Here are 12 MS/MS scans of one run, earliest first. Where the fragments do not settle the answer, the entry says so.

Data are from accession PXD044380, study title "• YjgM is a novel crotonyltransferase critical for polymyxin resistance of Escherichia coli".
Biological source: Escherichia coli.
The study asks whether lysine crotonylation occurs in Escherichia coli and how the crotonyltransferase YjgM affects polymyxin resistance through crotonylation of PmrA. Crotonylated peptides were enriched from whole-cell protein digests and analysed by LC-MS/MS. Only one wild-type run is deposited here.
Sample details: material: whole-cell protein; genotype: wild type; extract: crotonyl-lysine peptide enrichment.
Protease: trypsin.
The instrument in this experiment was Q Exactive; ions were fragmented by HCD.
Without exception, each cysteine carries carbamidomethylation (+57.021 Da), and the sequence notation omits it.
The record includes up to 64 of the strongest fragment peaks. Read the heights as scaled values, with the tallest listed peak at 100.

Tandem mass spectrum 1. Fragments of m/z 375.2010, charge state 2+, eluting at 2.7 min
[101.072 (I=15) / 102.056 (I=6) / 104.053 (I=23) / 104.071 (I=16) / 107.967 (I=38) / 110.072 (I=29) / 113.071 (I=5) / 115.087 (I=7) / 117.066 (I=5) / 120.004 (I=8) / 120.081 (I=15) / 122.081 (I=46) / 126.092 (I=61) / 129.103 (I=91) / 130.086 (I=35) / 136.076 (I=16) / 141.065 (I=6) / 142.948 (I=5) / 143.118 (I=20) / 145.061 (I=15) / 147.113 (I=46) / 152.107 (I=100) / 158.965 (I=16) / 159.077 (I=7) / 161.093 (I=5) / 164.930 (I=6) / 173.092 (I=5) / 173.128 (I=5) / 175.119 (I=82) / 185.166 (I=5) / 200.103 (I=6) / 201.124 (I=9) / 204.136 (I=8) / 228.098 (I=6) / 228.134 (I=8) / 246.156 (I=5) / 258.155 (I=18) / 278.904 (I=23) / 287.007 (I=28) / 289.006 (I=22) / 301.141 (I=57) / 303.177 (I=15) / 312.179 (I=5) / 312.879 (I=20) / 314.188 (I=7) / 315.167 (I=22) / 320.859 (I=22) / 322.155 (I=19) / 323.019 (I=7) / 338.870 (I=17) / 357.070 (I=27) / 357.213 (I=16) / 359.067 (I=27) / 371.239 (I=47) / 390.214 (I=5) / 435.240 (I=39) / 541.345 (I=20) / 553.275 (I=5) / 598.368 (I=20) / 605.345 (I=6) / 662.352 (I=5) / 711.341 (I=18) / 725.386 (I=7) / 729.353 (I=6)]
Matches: unidentified

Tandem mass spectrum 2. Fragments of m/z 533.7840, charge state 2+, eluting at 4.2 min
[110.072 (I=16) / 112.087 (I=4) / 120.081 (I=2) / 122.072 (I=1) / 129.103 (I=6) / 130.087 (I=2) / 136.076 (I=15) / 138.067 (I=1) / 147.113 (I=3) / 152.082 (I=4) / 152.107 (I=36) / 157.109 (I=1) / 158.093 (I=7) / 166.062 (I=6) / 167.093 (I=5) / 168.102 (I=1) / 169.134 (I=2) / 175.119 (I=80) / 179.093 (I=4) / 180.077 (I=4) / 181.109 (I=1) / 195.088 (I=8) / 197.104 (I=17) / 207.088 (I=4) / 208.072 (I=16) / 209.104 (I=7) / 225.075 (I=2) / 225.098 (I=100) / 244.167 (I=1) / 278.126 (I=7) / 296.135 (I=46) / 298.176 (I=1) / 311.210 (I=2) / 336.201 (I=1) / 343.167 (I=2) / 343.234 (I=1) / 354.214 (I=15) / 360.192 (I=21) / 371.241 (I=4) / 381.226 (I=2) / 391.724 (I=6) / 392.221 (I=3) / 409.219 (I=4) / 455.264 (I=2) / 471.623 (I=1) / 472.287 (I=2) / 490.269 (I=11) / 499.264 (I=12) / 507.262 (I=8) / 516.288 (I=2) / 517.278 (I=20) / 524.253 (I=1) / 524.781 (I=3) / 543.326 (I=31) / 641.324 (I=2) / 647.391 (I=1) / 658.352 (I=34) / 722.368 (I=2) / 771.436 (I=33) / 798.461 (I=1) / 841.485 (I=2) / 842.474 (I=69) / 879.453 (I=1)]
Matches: unidentified

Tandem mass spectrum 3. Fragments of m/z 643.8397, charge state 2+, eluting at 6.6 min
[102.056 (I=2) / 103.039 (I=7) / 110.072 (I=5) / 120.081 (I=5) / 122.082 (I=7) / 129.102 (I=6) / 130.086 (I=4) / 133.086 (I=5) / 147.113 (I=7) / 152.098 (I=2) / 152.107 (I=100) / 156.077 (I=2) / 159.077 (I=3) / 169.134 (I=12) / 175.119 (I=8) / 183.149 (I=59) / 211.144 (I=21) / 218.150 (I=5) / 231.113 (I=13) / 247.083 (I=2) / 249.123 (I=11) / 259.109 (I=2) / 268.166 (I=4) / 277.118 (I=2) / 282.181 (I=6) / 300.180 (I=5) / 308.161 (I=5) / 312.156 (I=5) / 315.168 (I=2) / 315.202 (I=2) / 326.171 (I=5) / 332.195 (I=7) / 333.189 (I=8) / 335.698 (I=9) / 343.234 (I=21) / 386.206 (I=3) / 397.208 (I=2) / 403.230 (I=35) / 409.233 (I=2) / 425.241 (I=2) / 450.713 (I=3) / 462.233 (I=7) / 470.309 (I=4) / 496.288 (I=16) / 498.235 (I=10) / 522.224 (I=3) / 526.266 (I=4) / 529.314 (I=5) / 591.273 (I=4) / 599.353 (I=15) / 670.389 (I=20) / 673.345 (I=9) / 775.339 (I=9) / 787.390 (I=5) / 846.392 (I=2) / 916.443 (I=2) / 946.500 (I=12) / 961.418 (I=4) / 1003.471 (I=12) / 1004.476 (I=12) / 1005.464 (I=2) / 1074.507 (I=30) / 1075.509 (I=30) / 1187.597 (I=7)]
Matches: unassigned

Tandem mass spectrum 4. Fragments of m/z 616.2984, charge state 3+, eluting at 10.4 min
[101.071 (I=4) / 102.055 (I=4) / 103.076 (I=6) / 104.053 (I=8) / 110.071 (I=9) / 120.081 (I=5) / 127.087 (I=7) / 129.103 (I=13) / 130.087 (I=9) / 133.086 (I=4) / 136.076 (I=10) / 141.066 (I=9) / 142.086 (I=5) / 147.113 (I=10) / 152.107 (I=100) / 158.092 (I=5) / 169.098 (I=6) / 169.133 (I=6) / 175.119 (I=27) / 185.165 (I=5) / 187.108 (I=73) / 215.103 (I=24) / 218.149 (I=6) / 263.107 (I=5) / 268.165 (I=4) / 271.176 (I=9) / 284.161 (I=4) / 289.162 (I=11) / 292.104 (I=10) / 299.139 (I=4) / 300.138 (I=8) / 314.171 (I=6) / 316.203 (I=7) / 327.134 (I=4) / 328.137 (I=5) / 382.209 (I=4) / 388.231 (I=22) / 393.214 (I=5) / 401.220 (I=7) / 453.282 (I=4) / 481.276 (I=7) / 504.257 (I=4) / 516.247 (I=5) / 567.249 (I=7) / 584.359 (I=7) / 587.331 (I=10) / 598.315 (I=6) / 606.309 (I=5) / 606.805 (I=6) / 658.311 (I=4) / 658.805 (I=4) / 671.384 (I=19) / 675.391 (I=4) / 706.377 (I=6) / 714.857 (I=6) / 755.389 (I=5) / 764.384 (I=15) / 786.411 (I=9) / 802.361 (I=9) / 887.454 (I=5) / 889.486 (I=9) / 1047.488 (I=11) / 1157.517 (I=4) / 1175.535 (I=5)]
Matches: unknown

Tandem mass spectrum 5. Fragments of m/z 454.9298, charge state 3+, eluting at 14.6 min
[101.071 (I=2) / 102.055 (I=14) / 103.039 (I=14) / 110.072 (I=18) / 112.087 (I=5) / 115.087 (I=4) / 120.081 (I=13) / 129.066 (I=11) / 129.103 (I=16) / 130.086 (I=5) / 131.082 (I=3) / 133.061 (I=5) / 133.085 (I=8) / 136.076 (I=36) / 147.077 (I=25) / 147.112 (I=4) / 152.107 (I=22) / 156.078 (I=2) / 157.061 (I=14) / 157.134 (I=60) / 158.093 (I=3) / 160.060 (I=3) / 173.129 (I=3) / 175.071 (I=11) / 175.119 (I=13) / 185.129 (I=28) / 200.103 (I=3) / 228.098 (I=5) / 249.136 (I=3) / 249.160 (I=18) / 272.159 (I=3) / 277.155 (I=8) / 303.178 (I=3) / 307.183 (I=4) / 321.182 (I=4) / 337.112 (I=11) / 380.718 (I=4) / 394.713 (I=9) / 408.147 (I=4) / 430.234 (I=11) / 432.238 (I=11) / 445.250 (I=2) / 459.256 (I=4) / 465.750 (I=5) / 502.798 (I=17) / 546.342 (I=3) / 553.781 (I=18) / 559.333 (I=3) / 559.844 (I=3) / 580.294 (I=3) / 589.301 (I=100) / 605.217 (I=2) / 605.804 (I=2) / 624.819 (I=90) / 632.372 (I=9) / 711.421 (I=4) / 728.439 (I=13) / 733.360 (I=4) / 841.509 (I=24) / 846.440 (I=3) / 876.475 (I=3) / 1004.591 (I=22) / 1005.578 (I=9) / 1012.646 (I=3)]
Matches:
* SSAIYLLRPTNK, confident
Fragment annotation: 112.087: imm R-NH3; 129.103: y1-H2O; 130.086: y1-NH3; 131.082: y2²⁺; 136.076: imm Y; 147.077: a2; 147.112: y1; 157.061: b2-H2O; 175.071: b2; 228.098: b3-H2O; 272.159: int. SAI; 459.256: y4; 502.798: y8²⁺; 546.342: int. YLLR; 559.333: y9²⁺; 711.421: y6-NH3; 728.439: y6; 1004.591: y8

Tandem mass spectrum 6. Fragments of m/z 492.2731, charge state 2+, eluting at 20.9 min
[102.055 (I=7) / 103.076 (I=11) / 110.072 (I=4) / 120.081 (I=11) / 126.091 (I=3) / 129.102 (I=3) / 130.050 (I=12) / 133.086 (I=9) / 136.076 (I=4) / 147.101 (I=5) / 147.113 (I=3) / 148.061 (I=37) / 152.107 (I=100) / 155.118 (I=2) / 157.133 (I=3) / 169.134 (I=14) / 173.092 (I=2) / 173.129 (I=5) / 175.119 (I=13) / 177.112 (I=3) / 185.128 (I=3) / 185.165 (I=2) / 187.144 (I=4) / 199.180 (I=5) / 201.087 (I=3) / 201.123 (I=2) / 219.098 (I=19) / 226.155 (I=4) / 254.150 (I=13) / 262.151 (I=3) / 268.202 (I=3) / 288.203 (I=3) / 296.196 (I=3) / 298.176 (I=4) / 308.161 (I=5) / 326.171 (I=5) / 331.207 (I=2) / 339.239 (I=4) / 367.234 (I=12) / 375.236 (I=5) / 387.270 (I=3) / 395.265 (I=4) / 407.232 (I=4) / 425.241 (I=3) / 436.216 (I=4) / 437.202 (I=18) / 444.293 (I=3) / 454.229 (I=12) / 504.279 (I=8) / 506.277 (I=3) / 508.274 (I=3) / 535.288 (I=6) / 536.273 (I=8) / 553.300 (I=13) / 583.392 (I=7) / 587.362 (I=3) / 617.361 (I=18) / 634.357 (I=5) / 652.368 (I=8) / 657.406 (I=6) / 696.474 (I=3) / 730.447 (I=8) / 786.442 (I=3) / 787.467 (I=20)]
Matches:
* QEK[Crotonyl]VVLAE, probable
Fragment annotation: 102.055: imm E; 130.050: y1-H2O; 148.061: y1; 201.087: y2-H2O; 219.098: y2; 395.265: int. K[Crotonyl]VV; 407.232: int. EK[Crotonyl]V-H2O; 425.241: int. EK[Crotonyl]V; 436.216: b3-H2O; 437.202: b3-NH3; 454.229: b3; 535.288: b4-H2O; 536.273: b4-NH3; 553.300: b4; 634.357: b5-H2O; 652.368: b5

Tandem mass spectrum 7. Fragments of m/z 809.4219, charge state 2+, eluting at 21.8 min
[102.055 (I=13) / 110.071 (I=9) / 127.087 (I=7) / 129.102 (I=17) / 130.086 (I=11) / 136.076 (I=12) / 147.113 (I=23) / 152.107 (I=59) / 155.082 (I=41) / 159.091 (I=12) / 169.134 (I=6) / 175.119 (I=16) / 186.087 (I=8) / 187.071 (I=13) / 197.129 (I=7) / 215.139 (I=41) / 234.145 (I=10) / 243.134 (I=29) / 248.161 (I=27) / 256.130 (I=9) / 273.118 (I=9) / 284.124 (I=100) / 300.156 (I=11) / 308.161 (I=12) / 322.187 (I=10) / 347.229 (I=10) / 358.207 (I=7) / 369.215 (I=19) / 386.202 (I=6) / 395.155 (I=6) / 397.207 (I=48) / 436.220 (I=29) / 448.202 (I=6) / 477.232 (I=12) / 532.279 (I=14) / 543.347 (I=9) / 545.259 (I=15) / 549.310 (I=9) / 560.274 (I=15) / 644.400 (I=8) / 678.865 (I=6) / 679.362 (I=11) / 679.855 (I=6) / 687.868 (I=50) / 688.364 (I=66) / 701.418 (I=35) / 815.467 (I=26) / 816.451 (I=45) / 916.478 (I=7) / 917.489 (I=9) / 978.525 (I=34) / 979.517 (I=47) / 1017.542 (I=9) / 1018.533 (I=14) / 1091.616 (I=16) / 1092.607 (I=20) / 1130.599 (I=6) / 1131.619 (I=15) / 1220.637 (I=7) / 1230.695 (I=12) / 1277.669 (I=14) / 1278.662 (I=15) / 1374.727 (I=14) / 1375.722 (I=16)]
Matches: unidentified

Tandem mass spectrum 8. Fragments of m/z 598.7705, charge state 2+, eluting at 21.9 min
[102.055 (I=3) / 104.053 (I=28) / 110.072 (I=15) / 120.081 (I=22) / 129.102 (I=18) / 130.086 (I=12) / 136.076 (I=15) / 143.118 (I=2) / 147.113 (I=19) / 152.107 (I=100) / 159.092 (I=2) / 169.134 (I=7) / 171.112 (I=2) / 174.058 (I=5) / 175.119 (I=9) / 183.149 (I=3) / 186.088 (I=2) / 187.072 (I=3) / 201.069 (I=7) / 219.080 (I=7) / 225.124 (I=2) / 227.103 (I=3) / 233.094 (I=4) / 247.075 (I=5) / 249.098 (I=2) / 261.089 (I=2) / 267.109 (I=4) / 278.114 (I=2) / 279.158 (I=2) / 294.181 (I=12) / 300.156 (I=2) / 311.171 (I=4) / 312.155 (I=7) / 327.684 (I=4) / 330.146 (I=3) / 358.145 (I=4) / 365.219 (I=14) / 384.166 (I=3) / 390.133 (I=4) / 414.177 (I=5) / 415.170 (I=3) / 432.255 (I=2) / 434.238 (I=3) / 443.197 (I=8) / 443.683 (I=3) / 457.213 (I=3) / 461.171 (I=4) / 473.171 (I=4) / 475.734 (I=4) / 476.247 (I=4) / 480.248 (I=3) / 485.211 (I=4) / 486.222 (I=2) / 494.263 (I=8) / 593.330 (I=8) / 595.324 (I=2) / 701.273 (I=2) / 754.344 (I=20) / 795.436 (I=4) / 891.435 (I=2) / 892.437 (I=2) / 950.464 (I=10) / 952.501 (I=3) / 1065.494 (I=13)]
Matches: unknown

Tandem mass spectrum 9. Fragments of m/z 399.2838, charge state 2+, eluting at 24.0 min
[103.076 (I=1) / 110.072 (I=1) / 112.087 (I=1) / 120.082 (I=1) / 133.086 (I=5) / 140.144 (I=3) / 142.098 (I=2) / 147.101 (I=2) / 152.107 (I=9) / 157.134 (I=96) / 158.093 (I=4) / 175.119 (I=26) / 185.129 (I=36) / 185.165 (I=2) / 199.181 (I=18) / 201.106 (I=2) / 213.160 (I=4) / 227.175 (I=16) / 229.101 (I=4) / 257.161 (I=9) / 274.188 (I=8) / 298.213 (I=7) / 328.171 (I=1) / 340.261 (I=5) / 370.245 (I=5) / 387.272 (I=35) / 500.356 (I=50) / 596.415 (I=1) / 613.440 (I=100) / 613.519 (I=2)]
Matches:
* AILLIVR, probable
Fragment annotation: 112.087: imm R-NH3; 157.134: a2; 158.093: y1-NH3; 175.119: y1; 185.129: b2; 185.165: int. IV-CO; 199.181: int. IL-CO; 213.160: int. IV; 227.175: int. IL; 257.161: y2-NH3; 274.188: y2; 298.213: b3; 340.261: int. ILL; 370.245: y3-NH3; 387.272: y3; 500.356: y4; 596.415: y5-NH3; 613.440: y5

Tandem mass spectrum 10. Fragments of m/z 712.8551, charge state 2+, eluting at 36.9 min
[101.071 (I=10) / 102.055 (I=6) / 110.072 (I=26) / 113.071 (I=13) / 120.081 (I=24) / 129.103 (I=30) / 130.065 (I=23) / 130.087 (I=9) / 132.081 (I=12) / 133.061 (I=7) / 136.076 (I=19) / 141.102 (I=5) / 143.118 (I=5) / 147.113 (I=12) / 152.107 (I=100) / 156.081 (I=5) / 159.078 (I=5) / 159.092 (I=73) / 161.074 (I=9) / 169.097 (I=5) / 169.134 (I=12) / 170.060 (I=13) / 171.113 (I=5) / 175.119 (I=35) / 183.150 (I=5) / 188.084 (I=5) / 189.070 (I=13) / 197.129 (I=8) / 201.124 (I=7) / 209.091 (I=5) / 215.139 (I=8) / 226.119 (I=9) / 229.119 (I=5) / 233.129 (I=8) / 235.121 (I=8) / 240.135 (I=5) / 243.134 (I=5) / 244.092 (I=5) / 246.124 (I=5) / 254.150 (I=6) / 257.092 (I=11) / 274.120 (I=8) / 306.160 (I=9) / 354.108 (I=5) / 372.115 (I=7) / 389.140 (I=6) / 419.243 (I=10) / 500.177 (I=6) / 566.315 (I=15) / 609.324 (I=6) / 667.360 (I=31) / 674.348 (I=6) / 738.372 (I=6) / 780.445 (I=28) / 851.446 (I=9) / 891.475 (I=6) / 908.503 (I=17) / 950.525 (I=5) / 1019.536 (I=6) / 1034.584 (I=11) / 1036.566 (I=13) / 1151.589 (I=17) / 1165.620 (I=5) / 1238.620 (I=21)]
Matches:
* WSDQQLTFLMR, confident
Fragment annotation: 101.071: imm Q; 120.081: imm F; 159.092: imm W; 175.119: y1; 246.124: a2; 274.120: b2; 306.160: y2; 419.243: y3; 500.177: b4-NH3; 566.315: y4; 667.360: y5; 780.445: y6; 891.475: y7-NH3; 908.503: y7; 1019.536: y8-NH3; 1036.566: y8; 1151.589: y9; 1238.620: y10

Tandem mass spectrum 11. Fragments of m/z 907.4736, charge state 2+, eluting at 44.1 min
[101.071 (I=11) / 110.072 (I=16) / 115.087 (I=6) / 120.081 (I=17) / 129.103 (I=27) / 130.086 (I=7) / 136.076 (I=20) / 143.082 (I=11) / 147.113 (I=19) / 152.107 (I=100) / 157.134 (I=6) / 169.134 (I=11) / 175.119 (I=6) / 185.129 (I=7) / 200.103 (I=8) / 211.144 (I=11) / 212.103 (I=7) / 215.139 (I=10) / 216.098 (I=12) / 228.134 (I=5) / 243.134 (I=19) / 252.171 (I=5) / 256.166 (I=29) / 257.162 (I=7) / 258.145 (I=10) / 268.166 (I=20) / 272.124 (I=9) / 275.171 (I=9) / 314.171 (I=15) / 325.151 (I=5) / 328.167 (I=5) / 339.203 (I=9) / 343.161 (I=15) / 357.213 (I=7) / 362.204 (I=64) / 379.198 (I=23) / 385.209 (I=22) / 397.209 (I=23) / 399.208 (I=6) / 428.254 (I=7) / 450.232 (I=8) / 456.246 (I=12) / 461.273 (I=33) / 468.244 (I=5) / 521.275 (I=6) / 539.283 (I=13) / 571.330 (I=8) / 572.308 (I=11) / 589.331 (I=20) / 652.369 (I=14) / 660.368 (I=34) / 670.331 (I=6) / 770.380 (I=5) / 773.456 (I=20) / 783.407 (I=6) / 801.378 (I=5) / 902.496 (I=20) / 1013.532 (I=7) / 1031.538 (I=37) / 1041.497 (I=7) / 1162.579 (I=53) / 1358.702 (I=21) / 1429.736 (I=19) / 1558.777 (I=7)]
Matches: no reliable match

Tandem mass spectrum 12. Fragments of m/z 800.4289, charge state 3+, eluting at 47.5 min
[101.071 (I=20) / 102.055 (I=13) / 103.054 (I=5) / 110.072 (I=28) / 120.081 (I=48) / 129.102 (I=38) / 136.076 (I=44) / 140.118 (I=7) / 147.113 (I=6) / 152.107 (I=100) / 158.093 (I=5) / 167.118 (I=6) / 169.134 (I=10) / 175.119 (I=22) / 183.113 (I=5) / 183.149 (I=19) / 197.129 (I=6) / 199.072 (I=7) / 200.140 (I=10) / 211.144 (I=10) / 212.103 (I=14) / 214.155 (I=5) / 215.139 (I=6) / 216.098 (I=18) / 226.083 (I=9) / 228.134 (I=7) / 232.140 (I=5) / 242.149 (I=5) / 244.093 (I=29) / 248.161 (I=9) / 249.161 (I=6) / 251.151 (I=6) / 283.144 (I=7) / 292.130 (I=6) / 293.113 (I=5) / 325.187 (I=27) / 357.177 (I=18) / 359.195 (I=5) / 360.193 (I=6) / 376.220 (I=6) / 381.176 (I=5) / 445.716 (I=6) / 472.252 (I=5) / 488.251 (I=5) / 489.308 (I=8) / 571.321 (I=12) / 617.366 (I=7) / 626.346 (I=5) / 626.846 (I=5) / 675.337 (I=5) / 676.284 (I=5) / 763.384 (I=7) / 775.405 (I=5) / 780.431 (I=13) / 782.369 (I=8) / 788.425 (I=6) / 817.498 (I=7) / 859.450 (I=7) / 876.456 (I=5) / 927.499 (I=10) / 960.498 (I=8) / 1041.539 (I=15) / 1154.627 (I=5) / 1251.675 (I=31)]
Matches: no confident match